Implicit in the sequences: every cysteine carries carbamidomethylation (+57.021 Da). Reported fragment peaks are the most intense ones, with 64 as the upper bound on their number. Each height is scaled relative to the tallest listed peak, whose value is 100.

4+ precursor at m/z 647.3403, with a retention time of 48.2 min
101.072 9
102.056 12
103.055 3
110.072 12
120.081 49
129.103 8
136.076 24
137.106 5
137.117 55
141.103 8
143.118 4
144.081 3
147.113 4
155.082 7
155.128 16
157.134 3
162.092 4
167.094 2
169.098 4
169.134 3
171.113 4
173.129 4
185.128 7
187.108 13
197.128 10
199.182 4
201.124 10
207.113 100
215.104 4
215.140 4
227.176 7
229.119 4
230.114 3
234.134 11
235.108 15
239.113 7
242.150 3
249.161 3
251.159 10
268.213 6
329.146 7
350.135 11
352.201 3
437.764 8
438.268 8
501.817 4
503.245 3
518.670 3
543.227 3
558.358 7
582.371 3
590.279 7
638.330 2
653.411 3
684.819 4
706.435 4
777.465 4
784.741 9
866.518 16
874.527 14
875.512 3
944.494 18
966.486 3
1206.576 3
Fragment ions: 155.13 (y1), 268.21 (y2), 582.37 (y6), 653.41 (y7), 866.52 (y10), 501.82 (y11^2), 558.36 (y12^2), 944.49 (y19^2), 784.74 (y23^3), 235.11 (b2), 350.14 (b3), 137.12 (y1-H2O), 207.11 (a2), 143.12 (internal VA-CO), 155.08 (internal PG), 171.11 (internal VA), 173.13 (internal SI-CO), 187.11 (internal DV-CO), 199.18 (internal IL-CO), 201.12 (internal SI), 215.10 (internal DV), 227.18 (internal IL), 229.12 (internal EV), 251.16 (internal NK(+8)), 329.15 (internal DVN), 543.23 (internal PGCEV), 102.06 (imm E), 120.08 (imm F)
Top hit: SFDVNK(+8)PGCEVDDLK(+8)GGVAGGSILK(+8)
Conf.: strong, 90%
Modifications: a heavy SILAC label on K6, a heavy SILAC label on K15 and a heavy SILAC label on K25
Calculated monoisotopic mass: 2585.3221 Da
Mass error: +3.8 ppm
Share of listed intensity explained: 66%
Cleavages seen: 10 of 24
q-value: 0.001
Measured neutral mass: 2585.332 Da
Order not fixed by the main ion series: S1-F2, V4-K6, P7-D13, G16-V18, G20-I23

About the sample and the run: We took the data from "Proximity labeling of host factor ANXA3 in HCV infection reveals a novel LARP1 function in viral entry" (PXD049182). The sample: organism: Homo sapiens; hepatitis C virus; strain: Huh7.5; material: cell lysate streptavidin pull-down; extract: biotinylated proteins, streptavidin enrichment, in-gel trypsin digest. enzyme=trypsin. Instrument: Q Exactive, HCD.